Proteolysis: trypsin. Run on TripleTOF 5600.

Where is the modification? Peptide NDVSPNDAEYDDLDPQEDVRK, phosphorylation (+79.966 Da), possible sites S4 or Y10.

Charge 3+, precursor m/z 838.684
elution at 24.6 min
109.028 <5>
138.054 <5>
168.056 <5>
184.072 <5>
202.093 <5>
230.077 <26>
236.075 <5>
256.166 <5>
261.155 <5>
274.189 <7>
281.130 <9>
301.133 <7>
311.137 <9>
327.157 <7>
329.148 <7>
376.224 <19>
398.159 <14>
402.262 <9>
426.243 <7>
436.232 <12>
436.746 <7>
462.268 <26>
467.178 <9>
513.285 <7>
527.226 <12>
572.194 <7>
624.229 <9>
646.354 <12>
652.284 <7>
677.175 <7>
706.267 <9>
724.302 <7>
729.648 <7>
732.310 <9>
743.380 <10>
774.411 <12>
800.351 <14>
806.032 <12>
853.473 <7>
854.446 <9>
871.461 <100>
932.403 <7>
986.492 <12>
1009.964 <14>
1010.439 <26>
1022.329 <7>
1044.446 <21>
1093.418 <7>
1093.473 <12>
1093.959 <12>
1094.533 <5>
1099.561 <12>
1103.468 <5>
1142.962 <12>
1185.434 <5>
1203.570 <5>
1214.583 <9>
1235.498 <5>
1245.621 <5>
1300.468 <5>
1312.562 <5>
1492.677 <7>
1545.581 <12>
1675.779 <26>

So it is S4: NDVS[Phospho]PNDAEYDDLDPQEDVRK. S4 accounts for y17^2 at 1009.964, b9 at 1022.329 and y12 at 1492.677, which Y10 cannot do.

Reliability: secure, 99%
Assignments: 230.077 [b2] | 311.137 [b3-18] | 329.148 [b3] | 398.159 [b4-98] | 436.232 [y7^2] | 646.354 [y5] | 724.302 [b7-98] | 774.411 [y6] | 806.032 [precursor-98^3] | 854.446 [y7-17] | 871.461 [y7] | 986.492 [y8] | 1009.964 [y17^2] | 1022.329 [b9] | 1044.446 [y18-98^2] | 1099.561 [y9] | 1142.962 [y19^2] | 1214.583 [y10] | 1492.677 [y12] | 1545.581 [b14-98]